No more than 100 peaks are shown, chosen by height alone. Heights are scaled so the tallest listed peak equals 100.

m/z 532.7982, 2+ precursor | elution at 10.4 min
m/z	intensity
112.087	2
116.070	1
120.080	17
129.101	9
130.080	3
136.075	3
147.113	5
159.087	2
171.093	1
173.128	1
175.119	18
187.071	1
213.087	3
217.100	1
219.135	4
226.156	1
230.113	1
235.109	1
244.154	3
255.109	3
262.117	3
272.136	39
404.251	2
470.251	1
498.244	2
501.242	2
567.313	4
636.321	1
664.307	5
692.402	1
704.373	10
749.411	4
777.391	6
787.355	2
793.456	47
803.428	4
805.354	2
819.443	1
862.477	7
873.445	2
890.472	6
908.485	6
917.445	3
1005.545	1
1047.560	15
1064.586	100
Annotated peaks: 175.12 y1 +R | 692.40 y5 | 793.46 y6 +T | 908.49 y7 +D | 272.14 b2 +RD | 501.24 b4 +TQ | 664.31 b5 +Y | 777.39 b6 +L | 890.47 b7 +L | 255.11 b2-NH3 | 873.45 b7-NH3 | 862.48 a7 | 1064.59 precursor | 112.09 imm R-NH3 | 136.08 imm Y
Suggested sequence: RDTQYLLR - confident
Precursor mass error: +4.1 ppm | Bond coverage: 7 of 7 | Residues whose order the peaks leave open: none

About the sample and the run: The digesting enzyme was trypsin.